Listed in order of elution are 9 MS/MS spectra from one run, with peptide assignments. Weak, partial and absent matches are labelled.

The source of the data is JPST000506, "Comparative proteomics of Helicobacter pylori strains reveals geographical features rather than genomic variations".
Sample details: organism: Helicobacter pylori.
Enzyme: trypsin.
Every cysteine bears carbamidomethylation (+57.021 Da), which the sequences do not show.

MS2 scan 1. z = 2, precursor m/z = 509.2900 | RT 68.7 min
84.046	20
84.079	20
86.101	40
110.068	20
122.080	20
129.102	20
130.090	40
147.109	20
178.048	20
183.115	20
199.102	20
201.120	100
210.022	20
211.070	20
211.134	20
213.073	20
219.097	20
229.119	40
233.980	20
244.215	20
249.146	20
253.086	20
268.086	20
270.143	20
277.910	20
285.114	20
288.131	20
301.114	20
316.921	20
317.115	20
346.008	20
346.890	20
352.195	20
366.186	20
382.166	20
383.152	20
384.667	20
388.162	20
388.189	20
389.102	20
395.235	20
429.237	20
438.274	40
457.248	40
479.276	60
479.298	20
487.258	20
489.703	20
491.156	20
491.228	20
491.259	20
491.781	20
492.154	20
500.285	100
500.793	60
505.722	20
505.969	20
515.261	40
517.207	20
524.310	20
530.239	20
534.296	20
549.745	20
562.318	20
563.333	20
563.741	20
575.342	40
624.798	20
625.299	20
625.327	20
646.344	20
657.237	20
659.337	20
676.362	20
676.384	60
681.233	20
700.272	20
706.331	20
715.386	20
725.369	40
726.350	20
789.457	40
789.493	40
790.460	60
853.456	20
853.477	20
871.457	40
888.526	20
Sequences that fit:
#1 EVITHYKK, probable, 90%
Peak labels: {"147.109": "y1", "438.274": "y3", "575.342": "y4", "676.384": "y5", "789.457": "y6", "395.235": "y6++", "888.526": "y7", "229.119": "b2", "871.457": "b7", "129.102": "y1-H2O", "130.090": "y1-NH3", "659.337": "y5-NH3", "562.318": "b5-H2O", "725.369": "b6-H2O", "853.456": "b7-H2O", "201.120": "a2", "500.285": "prec-H2O++", "500.793": "prec-NH3++", "352.195": "ITH internal", "515.261": "ITHY internal", "84.046": "Imm-E-H2O", "84.079": "Imm-K-NH3"}

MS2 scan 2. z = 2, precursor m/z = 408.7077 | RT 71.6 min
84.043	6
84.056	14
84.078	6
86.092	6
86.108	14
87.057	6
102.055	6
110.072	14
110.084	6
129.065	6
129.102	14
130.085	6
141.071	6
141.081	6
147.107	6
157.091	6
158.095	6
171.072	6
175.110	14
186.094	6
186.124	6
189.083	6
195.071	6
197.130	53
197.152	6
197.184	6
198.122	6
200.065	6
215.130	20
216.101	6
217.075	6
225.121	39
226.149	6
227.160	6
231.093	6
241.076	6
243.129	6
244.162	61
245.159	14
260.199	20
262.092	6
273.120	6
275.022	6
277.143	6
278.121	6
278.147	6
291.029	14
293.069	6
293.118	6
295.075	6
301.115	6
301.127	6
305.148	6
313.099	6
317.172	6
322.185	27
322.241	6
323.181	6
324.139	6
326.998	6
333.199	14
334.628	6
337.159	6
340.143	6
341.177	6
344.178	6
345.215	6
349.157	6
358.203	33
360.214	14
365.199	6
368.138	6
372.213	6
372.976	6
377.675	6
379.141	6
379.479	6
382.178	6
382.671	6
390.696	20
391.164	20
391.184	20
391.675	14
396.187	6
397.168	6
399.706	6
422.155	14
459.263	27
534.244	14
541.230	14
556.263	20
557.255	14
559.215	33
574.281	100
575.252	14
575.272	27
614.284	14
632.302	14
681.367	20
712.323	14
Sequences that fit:
#1 ELDTNPK, probable, 90%
Peak labels: {"147.107": "y1", "244.162": "y2", "358.203": "y3", "459.263": "y4", "574.281": "y5", "344.178": "y6++", "243.129": "b2", "129.102": "y1-H2O", "130.085": "y1-NH3", "226.149": "y2-H2O", "341.177": "y3-NH3", "556.263": "y5-H2O", "557.255": "y5-NH3", "225.121": "b2-H2O", "340.143": "b3-H2O", "102.055": "a1", "215.130": "a2", "399.706": "prec-H2O++", "84.043": "Imm-E-H2O", "84.078": "Imm-K-NH3", "86.092": "Imm-L/I"}

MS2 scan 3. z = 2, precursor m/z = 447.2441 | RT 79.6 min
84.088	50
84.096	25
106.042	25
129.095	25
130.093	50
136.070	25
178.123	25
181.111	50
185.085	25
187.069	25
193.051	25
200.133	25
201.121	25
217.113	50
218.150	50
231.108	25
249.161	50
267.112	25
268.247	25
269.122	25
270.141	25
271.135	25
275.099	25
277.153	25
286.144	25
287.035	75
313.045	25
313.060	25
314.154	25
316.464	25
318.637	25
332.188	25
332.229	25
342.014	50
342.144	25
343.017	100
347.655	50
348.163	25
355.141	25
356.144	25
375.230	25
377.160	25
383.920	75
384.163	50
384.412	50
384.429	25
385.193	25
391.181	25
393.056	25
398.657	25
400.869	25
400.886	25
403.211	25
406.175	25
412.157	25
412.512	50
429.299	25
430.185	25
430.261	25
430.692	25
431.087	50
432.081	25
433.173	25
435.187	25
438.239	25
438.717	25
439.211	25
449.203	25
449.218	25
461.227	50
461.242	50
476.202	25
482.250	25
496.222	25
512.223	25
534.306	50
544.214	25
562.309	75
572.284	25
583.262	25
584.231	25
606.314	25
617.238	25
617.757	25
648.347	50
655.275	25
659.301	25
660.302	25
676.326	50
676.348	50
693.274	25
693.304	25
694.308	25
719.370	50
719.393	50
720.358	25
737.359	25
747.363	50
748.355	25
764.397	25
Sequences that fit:
#1 REYLNAK, probable, 90%
Peak labels: {"218.150": "y2", "332.188": "y3", "737.359": "y6", "286.144": "b2", "449.218": "b3", "562.309": "b4", "676.348": "b5", "747.363": "b6", "201.121": "y2-NH3", "719.370": "y6-H2O", "720.358": "y6-NH3", "269.122": "b2-NH3", "659.301": "b5-NH3", "534.306": "a4", "648.347": "a5", "438.239": "prec-H2O++", "438.717": "prec-NH3++", "439.211": "prec-NH3++ 13C", "748.355": "b6 13C"}

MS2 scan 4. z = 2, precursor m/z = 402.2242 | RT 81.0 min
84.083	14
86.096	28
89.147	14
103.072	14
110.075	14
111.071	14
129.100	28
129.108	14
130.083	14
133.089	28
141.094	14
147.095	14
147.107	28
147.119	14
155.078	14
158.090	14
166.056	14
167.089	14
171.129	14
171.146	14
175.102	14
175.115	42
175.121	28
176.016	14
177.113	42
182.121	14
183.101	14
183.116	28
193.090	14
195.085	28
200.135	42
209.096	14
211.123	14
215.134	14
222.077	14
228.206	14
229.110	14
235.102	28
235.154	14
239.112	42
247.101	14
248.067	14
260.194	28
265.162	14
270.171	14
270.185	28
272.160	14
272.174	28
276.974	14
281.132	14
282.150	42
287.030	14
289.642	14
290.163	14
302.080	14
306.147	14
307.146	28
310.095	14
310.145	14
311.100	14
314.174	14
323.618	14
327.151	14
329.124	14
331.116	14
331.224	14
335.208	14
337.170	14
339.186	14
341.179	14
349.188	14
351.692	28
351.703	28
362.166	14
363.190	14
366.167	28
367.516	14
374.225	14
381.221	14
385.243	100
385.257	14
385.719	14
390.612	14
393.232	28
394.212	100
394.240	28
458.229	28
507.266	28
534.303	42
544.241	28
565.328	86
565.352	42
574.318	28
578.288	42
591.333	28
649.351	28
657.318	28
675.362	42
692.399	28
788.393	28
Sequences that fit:
#1 THAYALK, probable, 90%
Peak labels: {"147.107": "y1", "260.194": "y2", "331.224": "y3", "565.328": "y5", "351.703": "y6++", "239.112": "b2", "310.145": "b3", "544.241": "b5", "657.318": "b6", "129.100": "y1-H2O", "130.083": "y1-NH3", "211.123": "a2", "282.150": "a3", "86.096": "Imm-L/I"}

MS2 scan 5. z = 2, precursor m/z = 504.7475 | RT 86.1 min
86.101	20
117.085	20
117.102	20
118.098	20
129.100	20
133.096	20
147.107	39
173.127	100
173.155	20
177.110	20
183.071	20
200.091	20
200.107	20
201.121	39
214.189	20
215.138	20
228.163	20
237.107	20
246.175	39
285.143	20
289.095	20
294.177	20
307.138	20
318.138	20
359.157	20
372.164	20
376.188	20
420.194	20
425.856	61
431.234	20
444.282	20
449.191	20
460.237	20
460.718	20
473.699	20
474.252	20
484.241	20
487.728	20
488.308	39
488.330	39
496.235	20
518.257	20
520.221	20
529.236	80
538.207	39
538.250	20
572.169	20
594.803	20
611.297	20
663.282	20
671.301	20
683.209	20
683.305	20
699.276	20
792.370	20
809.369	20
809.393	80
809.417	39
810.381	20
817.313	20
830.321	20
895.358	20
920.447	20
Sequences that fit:
#1 AQYQSHFK, probable, 90%
Peak labels: {"147.107": "y1", "294.177": "y2", "431.234": "y3", "518.257": "y4", "809.393": "y6", "200.107": "b2", "129.100": "y1-H2O", "792.370": "y6-NH3", "920.447": "y7-NH3", "460.237": "y7-H2O++", "460.718": "y7-NH3++", "183.071": "b2-NH3", "496.235": "prec-NH3++"}

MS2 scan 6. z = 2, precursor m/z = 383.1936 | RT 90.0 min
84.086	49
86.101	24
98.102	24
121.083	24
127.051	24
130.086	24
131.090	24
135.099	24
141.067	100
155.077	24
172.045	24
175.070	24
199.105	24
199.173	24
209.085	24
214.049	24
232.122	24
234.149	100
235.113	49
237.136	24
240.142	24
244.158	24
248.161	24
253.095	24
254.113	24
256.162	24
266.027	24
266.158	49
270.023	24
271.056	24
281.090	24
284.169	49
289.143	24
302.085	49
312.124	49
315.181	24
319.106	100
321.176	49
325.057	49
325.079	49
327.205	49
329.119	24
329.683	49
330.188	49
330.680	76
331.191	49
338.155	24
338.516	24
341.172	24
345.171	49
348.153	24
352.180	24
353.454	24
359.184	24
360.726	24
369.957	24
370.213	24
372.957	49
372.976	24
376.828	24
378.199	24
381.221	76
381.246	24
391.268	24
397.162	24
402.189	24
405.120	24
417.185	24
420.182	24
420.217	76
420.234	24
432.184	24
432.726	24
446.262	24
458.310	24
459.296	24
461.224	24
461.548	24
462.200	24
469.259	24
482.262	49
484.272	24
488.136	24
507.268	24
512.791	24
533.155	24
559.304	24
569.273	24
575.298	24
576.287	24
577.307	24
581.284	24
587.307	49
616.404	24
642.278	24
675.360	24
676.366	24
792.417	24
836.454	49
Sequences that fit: no confident match

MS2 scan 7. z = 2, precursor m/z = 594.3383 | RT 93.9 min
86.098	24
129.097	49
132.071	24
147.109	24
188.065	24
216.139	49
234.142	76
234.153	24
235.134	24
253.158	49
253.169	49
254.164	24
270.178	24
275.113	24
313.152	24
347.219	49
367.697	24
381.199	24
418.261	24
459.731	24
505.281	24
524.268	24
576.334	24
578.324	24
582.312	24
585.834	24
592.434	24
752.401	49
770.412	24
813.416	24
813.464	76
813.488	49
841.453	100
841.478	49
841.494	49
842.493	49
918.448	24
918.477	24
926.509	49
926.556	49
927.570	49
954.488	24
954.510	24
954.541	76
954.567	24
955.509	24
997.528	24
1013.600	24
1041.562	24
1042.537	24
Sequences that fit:
#1 EERLKNALSK, likely, 75%
Peak labels: {"147.109": "y1", "234.142": "y2", "347.219": "y3", "418.261": "y4", "770.412": "b6", "841.453": "b7", "954.541": "b8", "1041.562": "b9", "216.139": "y2-H2O", "752.401": "b6-H2O", "585.834": "prec-NH3++", "86.098": "Imm-L/I"}

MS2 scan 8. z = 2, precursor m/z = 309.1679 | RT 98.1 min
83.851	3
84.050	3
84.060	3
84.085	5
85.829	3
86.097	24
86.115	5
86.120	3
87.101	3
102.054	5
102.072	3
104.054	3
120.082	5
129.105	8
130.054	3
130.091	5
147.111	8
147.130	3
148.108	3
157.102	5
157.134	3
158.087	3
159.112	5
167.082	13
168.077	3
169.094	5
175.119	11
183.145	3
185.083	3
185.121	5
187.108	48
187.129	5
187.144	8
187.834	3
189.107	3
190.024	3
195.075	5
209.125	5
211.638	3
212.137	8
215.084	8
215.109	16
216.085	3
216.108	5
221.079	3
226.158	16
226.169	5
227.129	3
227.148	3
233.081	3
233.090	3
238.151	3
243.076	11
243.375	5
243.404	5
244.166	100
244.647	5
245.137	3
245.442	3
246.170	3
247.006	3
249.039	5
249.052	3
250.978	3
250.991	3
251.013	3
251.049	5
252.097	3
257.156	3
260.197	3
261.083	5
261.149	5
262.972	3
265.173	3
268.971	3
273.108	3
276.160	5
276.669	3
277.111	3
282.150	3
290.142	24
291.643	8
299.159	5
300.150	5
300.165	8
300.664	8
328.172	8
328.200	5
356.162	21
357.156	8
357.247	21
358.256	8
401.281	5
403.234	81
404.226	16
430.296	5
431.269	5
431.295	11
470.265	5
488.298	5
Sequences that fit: unidentified

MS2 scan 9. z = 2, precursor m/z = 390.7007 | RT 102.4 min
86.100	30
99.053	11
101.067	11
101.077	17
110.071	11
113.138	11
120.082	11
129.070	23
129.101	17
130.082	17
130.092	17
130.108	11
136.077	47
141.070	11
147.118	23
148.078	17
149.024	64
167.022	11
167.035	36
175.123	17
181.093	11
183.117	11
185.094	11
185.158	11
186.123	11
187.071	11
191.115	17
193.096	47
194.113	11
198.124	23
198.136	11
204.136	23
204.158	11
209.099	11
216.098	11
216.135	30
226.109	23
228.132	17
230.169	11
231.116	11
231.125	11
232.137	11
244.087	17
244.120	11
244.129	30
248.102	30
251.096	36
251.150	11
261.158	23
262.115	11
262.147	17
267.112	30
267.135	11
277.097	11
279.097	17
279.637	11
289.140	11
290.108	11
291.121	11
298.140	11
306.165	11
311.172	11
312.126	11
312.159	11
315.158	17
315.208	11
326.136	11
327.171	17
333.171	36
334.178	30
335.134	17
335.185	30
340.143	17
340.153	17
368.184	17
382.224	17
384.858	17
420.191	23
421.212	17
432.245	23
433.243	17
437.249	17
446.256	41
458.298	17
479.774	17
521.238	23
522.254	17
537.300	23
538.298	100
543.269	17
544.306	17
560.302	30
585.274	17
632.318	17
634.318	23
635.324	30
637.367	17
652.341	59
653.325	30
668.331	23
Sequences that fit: unidentified